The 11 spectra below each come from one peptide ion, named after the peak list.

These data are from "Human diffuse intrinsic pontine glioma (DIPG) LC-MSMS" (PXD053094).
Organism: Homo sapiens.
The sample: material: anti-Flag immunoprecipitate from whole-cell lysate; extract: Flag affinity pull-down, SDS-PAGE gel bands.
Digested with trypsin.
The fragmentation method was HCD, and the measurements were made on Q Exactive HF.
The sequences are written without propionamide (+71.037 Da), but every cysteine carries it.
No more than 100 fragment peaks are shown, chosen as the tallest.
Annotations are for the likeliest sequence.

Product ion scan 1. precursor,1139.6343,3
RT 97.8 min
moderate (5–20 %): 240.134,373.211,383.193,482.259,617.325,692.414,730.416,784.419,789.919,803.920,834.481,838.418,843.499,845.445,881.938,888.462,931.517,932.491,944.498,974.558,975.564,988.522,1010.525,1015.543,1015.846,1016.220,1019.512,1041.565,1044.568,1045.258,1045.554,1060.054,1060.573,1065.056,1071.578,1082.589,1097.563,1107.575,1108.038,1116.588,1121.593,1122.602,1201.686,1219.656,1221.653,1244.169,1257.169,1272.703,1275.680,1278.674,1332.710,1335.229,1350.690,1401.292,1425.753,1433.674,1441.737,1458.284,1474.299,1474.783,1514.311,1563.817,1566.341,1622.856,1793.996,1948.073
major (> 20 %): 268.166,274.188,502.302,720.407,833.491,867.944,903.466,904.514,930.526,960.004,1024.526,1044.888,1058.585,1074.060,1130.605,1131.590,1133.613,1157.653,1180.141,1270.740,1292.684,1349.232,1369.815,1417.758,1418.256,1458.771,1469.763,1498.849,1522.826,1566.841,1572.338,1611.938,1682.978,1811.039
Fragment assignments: 274.188 (y2) | 502.302 (y4) | 617.325 (y5) | 730.416 (y6) | 843.499 (y7) | 930.526 (y8) | 1058.585 (y9) | 1157.653 (y10) | 1270.740 (y11) | 1369.815 (y12) | 1498.849 (y13) | 1611.938 (y14) | 1682.978 (y15) | 1811.039 (y16) | 1948.073 (y17) | 974.558 (y17^2) | 1071.578 (y19^2) | 1221.653 (y21^2) | 1257.169 (y22^2) | 1292.684 (y23^2) | 1349.232 (y24^2) | 1417.758 (y25^2) | 1474.299 (y26^2) | 1522.826 (y27^2) | 1566.341 (y28^2) | 1044.568 (y28^3) | 373.211 (b4) | 720.407 (b7) | 833.491 (b8) | 904.514 (b9) | 975.564 (b10) | 1275.680 (b12) | 1332.710 (b13) | 1469.763 (b14) | 803.920 (b15^2) | 867.944 (b16^2) | 903.466 (b17^2) | 960.004 (b18^2) | 1024.526 (b19^2) | 1074.060 (b20^2) | 1130.605 (b21^2) | 1180.141 (b22^2) | 1244.169 (b23^2) | 1458.284 (b27^2) | 1572.338 (b29^2) | 1041.565 (y9-NH3) | 1793.996 (y16-NH3) | 1131.590 (y20-NH3^2) | 1514.311 (y27-NH3^2) | 268.166 (b3-H2O) | 1065.056 (b20-H2O^2) | 1121.593 (b21-H2O^2) | 1278.674 (b24-H2O^2) | 1335.229 (b25-H2O^2) | 1563.817 (b29-NH3^2) | 692.414 (a7) | 1133.613 (precursor-H2O^3) | 1418.256 (y25^2 isotope) | 1566.841 (y28^2 isotope)
Match: ATISPLHLAAYHGHHQALEVLVQSLLDLDVR
Assignment confidence: fairly high
Modified residues: none
Calculated mass: 3415.8365 Da
Species: Homo sapiens

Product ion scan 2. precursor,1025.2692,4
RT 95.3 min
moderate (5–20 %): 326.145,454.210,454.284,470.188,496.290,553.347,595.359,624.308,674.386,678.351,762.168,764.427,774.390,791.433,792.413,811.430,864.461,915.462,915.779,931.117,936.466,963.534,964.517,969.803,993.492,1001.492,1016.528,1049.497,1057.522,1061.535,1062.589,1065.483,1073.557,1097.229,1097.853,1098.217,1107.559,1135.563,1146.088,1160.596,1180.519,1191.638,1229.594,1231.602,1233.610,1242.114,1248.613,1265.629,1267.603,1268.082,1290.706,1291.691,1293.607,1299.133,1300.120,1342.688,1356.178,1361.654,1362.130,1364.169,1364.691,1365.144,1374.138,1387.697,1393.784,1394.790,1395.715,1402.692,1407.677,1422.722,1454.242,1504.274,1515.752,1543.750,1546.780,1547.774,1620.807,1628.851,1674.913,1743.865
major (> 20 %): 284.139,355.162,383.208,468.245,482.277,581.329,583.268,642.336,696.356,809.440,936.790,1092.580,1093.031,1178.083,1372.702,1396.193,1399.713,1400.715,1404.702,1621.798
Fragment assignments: 674.386 (y6) | 1065.483 (y9) | 1180.519 (y10) | 1293.607 (y11) | 1543.750 (y13) | 993.492 (y17^2) | 1057.522 (y18^2) | 1093.031 (y19^2) | 1178.083 (y21^2) | 1242.114 (y22^2) | 1299.133 (y23^2) | 1404.702 (y25^2) | 936.790 (y25^3) | 969.803 (y26^3) | 1097.229 (y29^3) | 583.268 (b5) | 696.356 (b6) | 809.440 (b7) | 1092.580 (b9) | 1191.638 (b10) | 1290.706 (b11) | 1001.492 (y9-CH4SO) | 1342.688 (y12-CH4SO) | 1146.088 (y21-CH4SO^2) | 1233.610 (y22-NH3^2) | 678.351 (b6-H2O) | 791.433 (b7-H2O) | 792.413 (b7-NH3) | 326.145 (int PNN) | 355.162 (int PQE) | 383.208 (int PWV) | 468.245 (int PQEL) | 470.188 (int DPQE) | 482.277 (int PWVV) | 496.290 (int LPWV) | 581.329 (int PQELL)
Match: LDPQELLPWVVPNNQGIAQEEALHLIDEM[+15.9949]DLNGDKK
Assignment confidence: fairly high
Modified residues: oxidation on M29
Calculated mass: 4097.0416 Da
Species: Homo sapiens

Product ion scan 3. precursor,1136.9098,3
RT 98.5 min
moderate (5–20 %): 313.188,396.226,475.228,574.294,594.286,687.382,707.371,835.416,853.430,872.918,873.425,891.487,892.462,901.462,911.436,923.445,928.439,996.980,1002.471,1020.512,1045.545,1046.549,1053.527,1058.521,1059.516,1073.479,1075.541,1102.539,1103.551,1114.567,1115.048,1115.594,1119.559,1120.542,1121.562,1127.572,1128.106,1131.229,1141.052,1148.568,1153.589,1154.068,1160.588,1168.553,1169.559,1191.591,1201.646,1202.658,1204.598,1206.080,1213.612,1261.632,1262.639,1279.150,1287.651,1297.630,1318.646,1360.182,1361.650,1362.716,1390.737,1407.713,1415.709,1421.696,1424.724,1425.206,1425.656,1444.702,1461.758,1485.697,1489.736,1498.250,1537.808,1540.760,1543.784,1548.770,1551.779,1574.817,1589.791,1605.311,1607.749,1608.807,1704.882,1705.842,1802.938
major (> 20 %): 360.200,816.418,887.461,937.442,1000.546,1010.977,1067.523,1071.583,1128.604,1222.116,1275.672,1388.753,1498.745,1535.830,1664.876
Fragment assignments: 360.200 (y3) | 475.228 (y4) | 574.294 (y5) | 687.382 (y6) | 816.418 (y7) | 887.461 (y8) | 1000.546 (y9) | 1071.583 (y10) | 1128.604 (y11) | 1275.672 (y12) | 1388.753 (y13) | 1535.830 (y14) | 1664.876 (y15) | 901.462 (y16^2) | 1153.589 (y21^2) | 1222.116 (y22^2) | 1360.182 (y24^2) | 1424.724 (y25^2) | 1498.250 (y26^2) | 1548.770 (y27^2) | 1605.311 (y28^2) | 313.188 (b3) | 1103.551 (b9) | 1204.598 (b10) | 1318.646 (b11) | 1607.749 (b14) | 872.918 (b15^2) | 937.442 (b16^2) | 1010.977 (b17^2) | 1067.523 (b18^2) | 1141.052 (b19^2) | 1169.559 (b20^2) | 1261.632 (b22^2) | 1361.650 (b24^2) | 892.462 (y16-H2O^2) | 1213.612 (y22-NH3^2) | 1415.709 (y25-H2O^2) | 1489.736 (y26-NH3^2) | 396.226 (b4-H2O) | 594.286 (b10-NH3^2) | 928.439 (b16-H2O^2) | 1002.471 (b17-NH3^2) | 1058.521 (b18-H2O^2) | 1608.807 (b29-H2O^2) | 1131.229 (precursor-NH3^3) | 873.425 (b15^2 isotope) | 1498.745 (y26^2 isotope)
Match: AQLTFEYLHTNSTTHEFLFGALAELVDNAR
Assignment confidence: high
Modified residues: none
Calculated mass: 3407.6786 Da
Species: Homo sapiens

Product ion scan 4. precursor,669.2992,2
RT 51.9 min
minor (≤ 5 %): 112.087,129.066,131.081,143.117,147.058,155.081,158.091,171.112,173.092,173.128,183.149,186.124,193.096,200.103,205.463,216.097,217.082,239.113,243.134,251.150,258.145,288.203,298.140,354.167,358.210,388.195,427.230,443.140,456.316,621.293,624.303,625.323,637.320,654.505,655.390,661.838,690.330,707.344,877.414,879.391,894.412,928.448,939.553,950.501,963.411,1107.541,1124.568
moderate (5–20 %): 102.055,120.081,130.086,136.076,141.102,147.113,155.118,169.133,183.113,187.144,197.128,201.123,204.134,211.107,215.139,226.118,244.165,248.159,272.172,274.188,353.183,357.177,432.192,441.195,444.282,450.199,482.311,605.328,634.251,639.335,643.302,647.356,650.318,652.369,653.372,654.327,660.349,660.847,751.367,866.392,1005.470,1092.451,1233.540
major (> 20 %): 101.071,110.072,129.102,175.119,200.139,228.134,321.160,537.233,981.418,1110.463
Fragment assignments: 147.113 (y1) | 321.160 (y2) | 450.199 (y3) | 537.233 (y4) | 650.318 (y5) | 751.367 (y6) | 866.392 (y7) | 981.418 (y8) | 1110.463 (y9) | 228.134 (b2) | 357.177 (b3) | 129.102 (y1-H2O) | 130.086 (y1-NH3) | 432.192 (y3-H2O) | 963.411 (y8-H2O) | 1092.451 (y9-H2O) | 211.107 (b2-NH3) | 200.139 (a2) | 173.128 (int LS-CO) | 183.113 (int LS-H2O) | 187.144 (int TL-CO) | 197.128 (int TL-H2O) | 201.123 (int LS) | 215.139 (int TL) | 217.082 (int DT) | 243.134 (int LE) | 102.055 (E immonium)
Match: NLEDDTLSECK
Assignment confidence: high
Modified residues: only the fixed ones
Calculated mass: 1336.5817 Da
Species: Homo sapiens

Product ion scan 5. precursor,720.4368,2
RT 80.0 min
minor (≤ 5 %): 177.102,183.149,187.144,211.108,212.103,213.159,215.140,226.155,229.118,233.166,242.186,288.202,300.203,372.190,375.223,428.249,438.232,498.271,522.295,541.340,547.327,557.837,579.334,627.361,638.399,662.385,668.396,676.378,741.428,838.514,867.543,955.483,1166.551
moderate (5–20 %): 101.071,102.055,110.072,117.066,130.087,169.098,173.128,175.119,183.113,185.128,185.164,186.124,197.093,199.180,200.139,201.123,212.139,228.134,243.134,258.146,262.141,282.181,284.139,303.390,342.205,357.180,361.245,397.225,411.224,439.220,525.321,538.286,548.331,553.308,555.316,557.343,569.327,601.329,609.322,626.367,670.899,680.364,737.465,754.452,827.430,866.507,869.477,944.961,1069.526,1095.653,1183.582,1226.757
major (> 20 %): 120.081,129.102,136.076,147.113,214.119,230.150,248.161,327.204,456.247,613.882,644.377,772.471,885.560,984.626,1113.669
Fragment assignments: 147.113 (y1) | 248.161 (y2) | 361.245 (y3) | 547.327 (y4) | 644.377 (y5) | 772.471 (y6) | 885.560 (y7) | 984.626 (y8) | 1113.669 (y9) | 557.343 (y9^2) | 1226.757 (y10) | 613.882 (y10^2) | 670.899 (y11^2) | 214.119 (b2) | 327.204 (b3) | 456.247 (b4) | 555.316 (b5) | 668.396 (b6) | 129.102 (y1-H2O) | 130.087 (y1-NH3) | 230.150 (y2-H2O) | 626.367 (y5-H2O) | 867.543 (y7-H2O) | 1095.653 (y9-H2O) | 548.331 (y9-H2O^2) | 662.385 (y11-NH3^2) | 197.093 (b2-NH3) | 438.232 (b4-H2O) | 439.220 (b4-NH3) | 538.286 (b5-NH3) | 186.124 (a2) | 428.249 (a4) | 185.164 (int VI-CO) | 187.144 (int IT-CO) | 200.139 (int NL-CO) | 201.123 (int EV-CO) | 211.108 (int EV-H2O) | 213.159 (int VI) | 215.140 (int IT) | 226.155 (int KP) | 228.134 (int NL) | 229.118 (int EV) | 242.186 (int IK) | 243.134 (int LE) | 284.139 (int PW) | 342.205 (int LEV) | 357.180 (int NLE) | 397.225 (int PWI) | 498.271 (int PWIT) | 525.321 (int IKPW) | 102.055 (E immonium)
Match: VNLEVIKPWITK
Assignment confidence: high
Modified residues: none
Calculated mass: 1438.8548 Da
Species: Homo sapiens

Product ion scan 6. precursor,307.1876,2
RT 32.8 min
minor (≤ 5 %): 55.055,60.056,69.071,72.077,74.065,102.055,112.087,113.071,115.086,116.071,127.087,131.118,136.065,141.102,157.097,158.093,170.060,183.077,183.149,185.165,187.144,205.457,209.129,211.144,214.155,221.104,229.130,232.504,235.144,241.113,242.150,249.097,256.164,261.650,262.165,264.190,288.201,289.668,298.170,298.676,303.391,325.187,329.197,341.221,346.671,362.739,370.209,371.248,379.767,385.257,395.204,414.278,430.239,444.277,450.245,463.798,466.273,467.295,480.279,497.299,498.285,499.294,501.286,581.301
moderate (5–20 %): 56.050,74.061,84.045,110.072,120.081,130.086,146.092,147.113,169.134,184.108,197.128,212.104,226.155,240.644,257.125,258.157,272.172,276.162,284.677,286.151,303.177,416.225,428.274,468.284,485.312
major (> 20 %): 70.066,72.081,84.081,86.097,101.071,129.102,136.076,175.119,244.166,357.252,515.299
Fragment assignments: 147.113 (y1) | 244.166 (y2) | 357.252 (y3) | 485.312 (y5) | 257.125 (b4) | 370.209 (b5) | 129.102 (y1-H2O) | 130.086 (y1-NH3) | 226.155 (y2-H2O) | 468.284 (y5-NH3) | 101.071 (a2) | 229.130 (a4) | 298.676 (precursor-NH3^2) | 183.149 (int LP-CO) | 211.144 (int LP) | 242.150 (int AGL) | 70.066 (P immonium) | 84.081 (K-NH3 immonium) | 86.097 (L/I immonium)
Match: GAAGLPK
Assignment confidence: high
Modified residues: none
Calculated mass: 612.3595 Da
Species: Homo sapiens

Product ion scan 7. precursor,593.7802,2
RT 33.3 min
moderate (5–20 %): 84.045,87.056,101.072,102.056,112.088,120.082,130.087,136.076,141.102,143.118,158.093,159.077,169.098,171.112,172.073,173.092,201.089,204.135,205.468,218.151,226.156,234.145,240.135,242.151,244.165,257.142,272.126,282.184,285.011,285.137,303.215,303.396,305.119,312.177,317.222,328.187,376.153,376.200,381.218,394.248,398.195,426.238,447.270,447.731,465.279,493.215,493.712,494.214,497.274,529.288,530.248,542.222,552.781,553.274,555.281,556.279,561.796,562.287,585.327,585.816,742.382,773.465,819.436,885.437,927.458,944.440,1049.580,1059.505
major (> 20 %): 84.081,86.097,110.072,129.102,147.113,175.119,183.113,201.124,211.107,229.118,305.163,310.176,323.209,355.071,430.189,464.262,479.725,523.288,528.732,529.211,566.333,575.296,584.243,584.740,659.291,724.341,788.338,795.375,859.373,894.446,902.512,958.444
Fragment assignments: 175.119 (y1) | 312.177 (y2) | 530.248 (y4) | 659.291 (y5) | 788.338 (y6) | 859.373 (y7) | 430.189 (y7^2) | 958.444 (y8) | 479.725 (y8^2) | 229.118 (b2) | 328.187 (b3) | 158.093 (y1-NH3) | 724.341 (y6-CH4SO) | 795.375 (y7-CH4SO) | 894.446 (y8-CH4SO) | 211.107 (b2-H2O) | 310.176 (b3-H2O) | 381.218 (b4-H2O) | 102.056 (a1) | 201.124 (a2) | 84.045 (E-H2O immonium) | 110.072 (H immonium) | 112.088 (R-NH3 immonium)
Match: EVVAEEM[+15.9949]AHR
Assignment confidence: high
Modified residues: oxidation on M7
Calculated mass: 1185.5448 Da
Species: Homo sapiens

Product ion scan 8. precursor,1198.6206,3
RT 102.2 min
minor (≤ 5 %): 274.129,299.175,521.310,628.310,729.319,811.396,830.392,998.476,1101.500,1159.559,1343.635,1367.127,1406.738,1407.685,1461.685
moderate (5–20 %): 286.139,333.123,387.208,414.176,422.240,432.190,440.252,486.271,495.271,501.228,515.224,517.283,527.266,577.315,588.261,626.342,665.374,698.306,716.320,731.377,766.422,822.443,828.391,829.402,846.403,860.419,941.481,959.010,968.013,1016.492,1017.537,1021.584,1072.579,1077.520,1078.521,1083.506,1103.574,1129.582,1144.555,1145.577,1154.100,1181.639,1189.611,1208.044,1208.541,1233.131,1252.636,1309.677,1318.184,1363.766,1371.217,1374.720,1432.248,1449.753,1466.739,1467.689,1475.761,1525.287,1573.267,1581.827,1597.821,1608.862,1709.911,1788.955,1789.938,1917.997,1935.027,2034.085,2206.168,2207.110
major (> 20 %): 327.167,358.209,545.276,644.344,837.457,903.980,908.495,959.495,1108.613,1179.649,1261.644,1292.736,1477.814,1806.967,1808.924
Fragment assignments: 358.209 (y4) | 495.271 (y5) | 665.374 (y7) | 766.422 (y8) | 837.457 (y9) | 908.495 (y10) | 1021.584 (y11) | 1108.613 (y12) | 1179.649 (y13) | 1292.736 (y14) | 1363.766 (y15) | 1477.814 (y16) | 1608.862 (y17) | 1709.911 (y18) | 1806.967 (y19) | 903.980 (y19^2) | 1935.027 (y20) | 968.013 (y20^2) | 2034.085 (y21) | 1017.537 (y21^2) | 1103.574 (y23^2) | 1154.100 (y24^2) | 1189.611 (y25^2) | 1233.131 (y26^2) | 1261.644 (y27^2) | 1318.184 (y28^2) | 1374.720 (y29^2) | 1432.248 (y30^2) | 1475.761 (y31^2) | 1525.287 (y32^2) | 1581.827 (y33^2) | 333.123 (b3) | 432.190 (b4) | 545.276 (b5) | 644.344 (b6) | 731.377 (b7) | 846.403 (b8) | 959.495 (b9) | 1072.579 (b10) | 1129.582 (b11) | 1788.955 (y19-H2O) | 1789.938 (y19-NH3) | 1917.997 (y20-NH3) | 959.010 (y20-H2O^2) | 1145.577 (y24-NH3^2) | 1252.636 (y27-H2O^2) | 1309.677 (y28-NH3^2) | 1466.739 (y31-H2O^2) | 414.176 (b4-H2O) | 527.266 (b5-H2O) | 626.342 (b6-H2O) | 828.391 (b8-H2O) | 941.481 (b9-H2O) | 517.283 (a5) | 327.167 (int QPT) | 387.208 (int CVL) | 628.310 (int PTMNAI)
Match: SACVLVSDILGSATGDVQPTMNAIASLAATGLHPGGK
Assignment confidence: high
Modified residues: only the fixed ones
Calculated mass: 3592.8229 Da
Species: Homo sapiens

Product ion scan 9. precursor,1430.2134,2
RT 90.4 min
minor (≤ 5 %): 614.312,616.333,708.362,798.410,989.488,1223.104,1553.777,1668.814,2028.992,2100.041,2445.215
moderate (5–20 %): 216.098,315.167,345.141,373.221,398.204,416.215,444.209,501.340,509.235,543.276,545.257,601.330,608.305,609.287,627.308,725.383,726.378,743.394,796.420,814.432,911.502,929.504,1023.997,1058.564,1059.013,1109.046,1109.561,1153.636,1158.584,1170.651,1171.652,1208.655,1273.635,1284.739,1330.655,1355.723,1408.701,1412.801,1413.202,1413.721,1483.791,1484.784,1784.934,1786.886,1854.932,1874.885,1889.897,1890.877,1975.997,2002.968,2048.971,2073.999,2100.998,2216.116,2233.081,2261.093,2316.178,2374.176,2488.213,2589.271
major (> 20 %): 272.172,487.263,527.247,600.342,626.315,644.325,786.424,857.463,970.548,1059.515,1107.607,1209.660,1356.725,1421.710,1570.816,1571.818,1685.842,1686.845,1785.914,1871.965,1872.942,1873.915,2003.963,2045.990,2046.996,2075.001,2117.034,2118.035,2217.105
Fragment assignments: 272.172 (y2) | 373.221 (y3) | 487.263 (y4) | 600.342 (y5) | 786.424 (y6) | 857.463 (y7) | 970.548 (y8) | 1107.607 (y9) | 1208.655 (y10) | 1355.723 (y11) | 1483.791 (y12) | 1570.816 (y13) | 1685.842 (y14) | 2045.990 (y17) | 2117.034 (y18) | 1059.013 (y18^2) | 315.167 (b3) | 416.215 (b4) | 545.257 (b5) | 644.325 (b6) | 743.394 (b7) | 814.432 (b8) | 2002.968 (b18) | 2073.999 (b19) | 1553.777 (y13-NH3) | 1668.814 (y14-NH3) | 1854.932 (y16-NH3) | 398.204 (b4-H2O) | 527.247 (b5-H2O) | 626.315 (b6-H2O) | 725.383 (b7-H2O) | 796.420 (b8-H2O) | 616.333 (a6) | 1421.710 (precursor-NH3^2) | 216.098 (int NT) | 345.141 (int NTE) | 444.209 (int NTEV) | 1209.660 (y10 isotope) | 1356.725 (y11 isotope) | 1484.784 (y12 isotope) | 1571.818 (y13 isotope) | 1686.845 (y14 isotope) | 2003.963 (b18 isotope)
Match: SINTEVVACSVDSQFTHLAWINTPR
Assignment confidence: high
Modified residues: only the fixed ones
Calculated mass: 2858.4021 Da
Species: Homo sapiens

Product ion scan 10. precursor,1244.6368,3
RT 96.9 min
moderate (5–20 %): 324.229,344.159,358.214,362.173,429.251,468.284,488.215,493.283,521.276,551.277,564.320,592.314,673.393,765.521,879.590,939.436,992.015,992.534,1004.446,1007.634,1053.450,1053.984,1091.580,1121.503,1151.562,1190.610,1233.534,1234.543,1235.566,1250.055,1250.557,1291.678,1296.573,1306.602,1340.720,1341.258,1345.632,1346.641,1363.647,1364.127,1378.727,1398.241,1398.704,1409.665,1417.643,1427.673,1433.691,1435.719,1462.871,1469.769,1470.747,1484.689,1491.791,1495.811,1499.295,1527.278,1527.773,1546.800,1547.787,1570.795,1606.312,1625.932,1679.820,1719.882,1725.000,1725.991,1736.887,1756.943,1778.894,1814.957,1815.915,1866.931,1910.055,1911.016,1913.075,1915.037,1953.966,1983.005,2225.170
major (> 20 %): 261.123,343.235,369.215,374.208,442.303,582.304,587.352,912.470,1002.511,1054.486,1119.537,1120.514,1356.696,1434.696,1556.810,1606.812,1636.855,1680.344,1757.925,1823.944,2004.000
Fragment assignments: 343.235 (y3) | 442.303 (y4) | 765.521 (y7) | 1007.634 (y9) | 1462.871 (y13) | 1625.932 (y14) | 1725.000 (y15) | 1913.075 (y17) | 1527.278 (y28^2) | 1570.795 (y29^2) | 1606.312 (y30^2) | 261.123 (b2) | 374.208 (b3) | 521.276 (b4) | 592.314 (b5) | 1053.450 (b10) | 1296.573 (b13) | 1409.665 (b14) | 1004.446 (b19^2) | 1053.984 (b20^2) | 1250.055 (b23^2) | 1306.602 (b24^2) | 493.283 (a4) | 564.320 (a5) | 324.229 (int PLL) | 358.214 (int PLF) | 429.251 (int PLFA) | 1054.486 (b20^2 isotope) | 1250.557 (b23^2 isotope) | 1527.773 (y28^2 isotope) | 1606.812 (y30^2 isotope) | 1725.991 (y15 isotope)
Match: YPLFASGSDDGSVIVCHGMVYNDLLQNPLLVPVK
Assignment confidence: high
Modified residues: only the fixed ones
Calculated mass: 3730.8739 Da
Species: Homo sapiens

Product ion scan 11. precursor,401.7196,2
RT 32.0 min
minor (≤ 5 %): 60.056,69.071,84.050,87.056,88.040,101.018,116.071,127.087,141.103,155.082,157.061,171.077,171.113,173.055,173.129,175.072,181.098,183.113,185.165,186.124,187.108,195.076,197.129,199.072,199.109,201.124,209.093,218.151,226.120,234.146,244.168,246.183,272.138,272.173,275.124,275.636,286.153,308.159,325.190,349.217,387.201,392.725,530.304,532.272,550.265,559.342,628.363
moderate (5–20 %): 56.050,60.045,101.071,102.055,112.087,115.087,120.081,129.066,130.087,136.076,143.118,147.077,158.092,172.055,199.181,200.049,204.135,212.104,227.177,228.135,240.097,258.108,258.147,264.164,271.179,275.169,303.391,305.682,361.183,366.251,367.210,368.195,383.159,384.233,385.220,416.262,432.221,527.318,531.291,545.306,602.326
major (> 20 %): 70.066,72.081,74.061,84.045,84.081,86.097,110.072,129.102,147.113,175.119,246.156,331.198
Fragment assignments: 147.113 (y1) | 234.146 (y2) | 331.198 (y3) | 527.318 (y5) | 264.164 (y5^2) | 628.363 (y6) | 175.072 (b2) | 129.102 (y1-H2O) | 130.087 (y1-NH3) | 305.682 (y6-H2O^2) | 157.061 (b2-H2O) | 258.108 (b3-H2O) | 60.045 (a1) | 147.077 (a2) | 70.066 (P immonium) | 72.081 (V immonium) | 74.061 (T immonium) | 84.081 (K-NH3 immonium)
Match: SSTPVPSK
Assignment confidence: fairly high
Modified residues: none
Calculated mass: 801.4232 Da
Species: Homo sapiens